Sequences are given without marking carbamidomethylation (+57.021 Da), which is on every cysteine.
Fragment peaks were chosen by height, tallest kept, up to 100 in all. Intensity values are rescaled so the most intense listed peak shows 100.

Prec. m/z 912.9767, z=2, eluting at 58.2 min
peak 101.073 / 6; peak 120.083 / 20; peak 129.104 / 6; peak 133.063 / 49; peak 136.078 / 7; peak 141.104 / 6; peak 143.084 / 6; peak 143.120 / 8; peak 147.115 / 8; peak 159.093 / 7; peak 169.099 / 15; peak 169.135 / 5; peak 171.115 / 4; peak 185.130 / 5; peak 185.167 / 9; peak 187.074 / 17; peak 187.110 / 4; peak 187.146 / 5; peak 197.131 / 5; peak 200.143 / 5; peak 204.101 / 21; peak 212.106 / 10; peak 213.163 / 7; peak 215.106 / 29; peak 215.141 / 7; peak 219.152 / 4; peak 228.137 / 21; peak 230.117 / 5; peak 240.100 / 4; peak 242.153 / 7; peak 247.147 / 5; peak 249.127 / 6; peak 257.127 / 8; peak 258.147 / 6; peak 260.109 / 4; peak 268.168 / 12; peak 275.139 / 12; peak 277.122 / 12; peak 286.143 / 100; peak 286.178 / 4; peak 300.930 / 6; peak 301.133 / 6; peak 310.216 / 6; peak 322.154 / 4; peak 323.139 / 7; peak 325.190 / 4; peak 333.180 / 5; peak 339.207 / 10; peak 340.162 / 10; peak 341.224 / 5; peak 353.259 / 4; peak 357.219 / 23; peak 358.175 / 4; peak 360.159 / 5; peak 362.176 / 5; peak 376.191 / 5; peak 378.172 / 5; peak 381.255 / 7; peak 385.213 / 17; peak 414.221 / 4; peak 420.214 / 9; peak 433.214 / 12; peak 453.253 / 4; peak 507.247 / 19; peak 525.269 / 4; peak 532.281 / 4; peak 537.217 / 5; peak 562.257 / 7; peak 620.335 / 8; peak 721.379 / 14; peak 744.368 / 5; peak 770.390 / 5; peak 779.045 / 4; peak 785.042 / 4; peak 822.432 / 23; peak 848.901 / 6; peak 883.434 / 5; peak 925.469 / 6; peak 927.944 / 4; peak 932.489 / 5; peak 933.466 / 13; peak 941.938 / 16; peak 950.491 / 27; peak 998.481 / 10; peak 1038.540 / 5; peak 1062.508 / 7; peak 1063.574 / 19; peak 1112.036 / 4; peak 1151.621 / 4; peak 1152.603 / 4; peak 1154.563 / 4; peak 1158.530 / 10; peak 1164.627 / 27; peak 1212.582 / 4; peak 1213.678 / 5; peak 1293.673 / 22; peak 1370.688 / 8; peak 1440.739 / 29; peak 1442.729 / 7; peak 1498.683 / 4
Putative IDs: {"VDAVFETIQTTLSSGEK": 0.99}
Molecular formula: C79H129N19O30; Monoisotopic mass: 1823.9153 Da; Matched intensity: 57%; Cleavages seen: 14 of 16; Species: Carnobacterium maltaromaticum; Precursor neutral mass: 1823.939 Da; Specificity: one end was not made by the enzyme; Residues the ladder does not order: V1-D2, G15-E16
Fragment annotation:
286.143	b3
1440.739	y13
215.106	b2
950.491	y9
1164.627	y11
357.219	a4
822.432	y8
1293.673	y12
120.083	imm F
507.247	y5
1063.574	y10
385.213	b4
187.074	internal DA
721.379	y7
933.466	y9-NH3
277.122	internal FE
433.214	internal DAVF
212.106	internal QT-H2O
420.214	y4
620.335	y6
147.115	y1
143.120	internal AV-CO
215.141	internal TI
242.153	internal IQ
249.127	internal FE-CO
101.073	imm Q
129.104	y1-H2O
258.147	a3
197.131	internal TI-H2O
376.191	internal VFE
744.368	b7-H2O
247.147	internal VF
187.146	internal TI-CO
378.172	internal FET
333.180	y3
230.117	internal QT
932.489	y9-H2O
360.159	internal FET-H2O
532.281	b5
187.110	a2
219.152	internal VF-CO
171.115	internal AV

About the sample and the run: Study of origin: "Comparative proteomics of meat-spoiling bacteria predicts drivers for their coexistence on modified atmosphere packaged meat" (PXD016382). Sample details: material: bacterial cells; medium: meat simulation medium; time: exponential growth phase. Proteolysis: trypsin. Acquired on Q Exactive HF-X with HCD.